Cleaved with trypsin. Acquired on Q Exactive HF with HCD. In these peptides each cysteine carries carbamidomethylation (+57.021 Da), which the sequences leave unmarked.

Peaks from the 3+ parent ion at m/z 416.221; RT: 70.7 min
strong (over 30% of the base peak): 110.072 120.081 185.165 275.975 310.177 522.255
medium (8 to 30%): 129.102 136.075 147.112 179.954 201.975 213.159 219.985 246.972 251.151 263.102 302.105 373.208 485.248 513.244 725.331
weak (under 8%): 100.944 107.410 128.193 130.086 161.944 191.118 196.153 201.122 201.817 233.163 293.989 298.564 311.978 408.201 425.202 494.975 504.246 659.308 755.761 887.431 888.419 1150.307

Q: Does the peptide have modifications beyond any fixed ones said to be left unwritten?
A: Yes, modified as follows: deamidation on N8.

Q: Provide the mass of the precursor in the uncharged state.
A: Take the m/z, subtract 1.00728, multiply what remains by 3, and you get 1245.641 Da.

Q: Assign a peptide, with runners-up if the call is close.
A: VIFDLHPN(+0.98)YK
Confidence: 99%
Alternative assignments: none

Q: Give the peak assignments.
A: 147.112 -> y(1); 310.177 -> y(2); 425.202 -> y(3); 522.255 -> y(4); 659.308 -> y(5); 887.431 -> y(7); 213.159 -> b(2); 129.102 -> y(1)-H2O; 130.086 -> y(1)-NH3; 504.246 -> y(4)-H2O; 185.165 -> a(2); 251.151 -> internal-LH; 263.102 -> internal-FD; 513.244 -> internal-FDLH; 110.072 -> immonium H; 120.081 -> immonium F; 136.075 -> immonium Y

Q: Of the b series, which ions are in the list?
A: b2.

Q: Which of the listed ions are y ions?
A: y1, y2, y3, y4, y5 and y7.

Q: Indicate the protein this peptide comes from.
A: DNA replication licensing factor MCM2 (MCM2, Q9LPD9), residues 292 to 301; it is shared, with other genes numbering 2.